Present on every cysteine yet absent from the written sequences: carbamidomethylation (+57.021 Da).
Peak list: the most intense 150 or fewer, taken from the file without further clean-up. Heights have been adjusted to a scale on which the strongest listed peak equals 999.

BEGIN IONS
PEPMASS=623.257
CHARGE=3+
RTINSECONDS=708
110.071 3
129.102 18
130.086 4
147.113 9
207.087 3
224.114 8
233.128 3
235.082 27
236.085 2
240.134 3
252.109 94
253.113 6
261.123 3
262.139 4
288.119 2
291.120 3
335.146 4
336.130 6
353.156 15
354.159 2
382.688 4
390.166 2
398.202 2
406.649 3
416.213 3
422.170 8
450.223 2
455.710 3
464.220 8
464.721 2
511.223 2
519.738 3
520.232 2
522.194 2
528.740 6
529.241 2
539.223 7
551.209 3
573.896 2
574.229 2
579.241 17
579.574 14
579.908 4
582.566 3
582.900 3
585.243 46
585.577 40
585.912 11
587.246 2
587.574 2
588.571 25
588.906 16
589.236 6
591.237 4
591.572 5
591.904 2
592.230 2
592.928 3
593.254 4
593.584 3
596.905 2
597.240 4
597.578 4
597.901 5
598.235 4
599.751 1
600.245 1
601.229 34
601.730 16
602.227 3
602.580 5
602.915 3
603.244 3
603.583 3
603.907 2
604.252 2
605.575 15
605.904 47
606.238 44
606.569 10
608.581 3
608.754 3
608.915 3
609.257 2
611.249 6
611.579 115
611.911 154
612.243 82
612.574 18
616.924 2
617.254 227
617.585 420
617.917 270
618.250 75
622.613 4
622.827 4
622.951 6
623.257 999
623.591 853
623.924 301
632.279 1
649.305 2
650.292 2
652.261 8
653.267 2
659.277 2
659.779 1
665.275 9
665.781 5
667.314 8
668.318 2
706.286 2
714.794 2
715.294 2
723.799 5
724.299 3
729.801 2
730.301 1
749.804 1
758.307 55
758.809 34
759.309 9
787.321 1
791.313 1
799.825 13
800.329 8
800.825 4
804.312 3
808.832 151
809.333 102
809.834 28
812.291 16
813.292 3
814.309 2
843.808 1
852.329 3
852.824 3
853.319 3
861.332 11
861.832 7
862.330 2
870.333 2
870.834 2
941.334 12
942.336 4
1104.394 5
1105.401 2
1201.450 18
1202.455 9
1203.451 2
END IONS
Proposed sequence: NHTGEKPYECTECDK
P(correct): 99%
Formula: C75H114N22O30S2
Intensity explained: 86%
Backbone bonds with an ion: 14 of 14
Observed mass: 1866.749 Da
Order taken from the database: none
Peak identities:
- 110.071: imm H
- 129.102: y1-H2O
- 130.086: y1-NH3
- 147.113: y1
- 224.114: a2
- 233.128: internal PY-CO
- 235.082: b2-NH3
- 236.085: b2-NH3 M+1
- 252.109: b2
- 253.113: b2 M+1
- 261.123: internal PY
- 262.139: y2
- 288.119: internal TGE
- 335.146: b3-H2O
- 336.130: b3-NH3
- 353.156: b3
- 354.159: b3 M+1
- 382.688: b7++
- 390.166: internal PYE
- 406.649: y6++
- 416.213: internal TGEK
- 422.170: y3
- 455.710: b8-NH3++
- 464.220: b8++
- 464.721: b8++ M+1
- 511.223: a5
- 519.738: b9-H2O++
- 520.232: b9-NH3++
- 522.194: b5-NH3
- 528.740: b9++
- 529.241: b9++ M+1
- 539.223: b5
- 551.209: y4
- 585.243: y14+++
- 585.577: y14+++ M+1
- 585.912: y14+++ M+2
- 599.751: b10-H2O++
- 600.245: b10-NH3++
- 601.229: y9++
- 601.730: y9++ M+1
- 602.227: y9++ M+2
- 608.754: b10++
- 609.257: b10++ M+1
- 617.254: precursor-H2O+++
- 617.585: precursor-NH3+++
- 617.917: precursor-NH3+++ M+1
- 618.250: precursor-NH3+++ M+2
- 623.257: precursor+++
- 623.591: precursor+++ M+1
- 623.924: precursor+++ M+2
- 649.305: b6-H2O
- 650.292: b6-NH3
- 652.261: y5
- 653.267: y5 M+1
- 659.277: b11++
- 659.779: b11++ M+1
- 665.275: y10++
- 665.781: y10++ M+1
- 667.314: b6
- 668.318: b6 M+1
- 714.794: b12-H2O++
- 715.294: b12-NH3++
- 723.799: b12++
- 724.299: b12++ M+1
- 729.801: y11++
- 730.301: y11++ M+1
- 758.307: y12++
- 758.809: y12++ M+1
- 759.309: y12++ M+2
- 799.825: y13-H2O++
- 800.329: y13-H2O++ M+1
- 800.825: y13-H2O++ M+2
- 808.832: y13++
- 809.333: y13++ M+1
- 809.834: y13++ M+2
- 812.291: y6
- 813.292: y6 M+1
- 852.329: b14-H2O++
- 852.824: b14-H2O++ M+1
- 853.319: b14-H2O++ M+2
- 861.332: b14++
- 861.832: b14++ M+1
- 862.330: b14++ M+2
- 941.334: y7
- 942.336: y7 M+1
- 1104.394: y8
- 1105.401: y8 M+1
- 1201.450: y9
- 1202.455: y9 M+1
- 1203.451: y9 M+2

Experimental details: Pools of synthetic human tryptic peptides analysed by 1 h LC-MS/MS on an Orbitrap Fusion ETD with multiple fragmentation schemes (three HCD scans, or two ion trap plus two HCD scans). Sample details: run type: standard. The fragmentation method was HCD. The sample consists of synthetic peptides.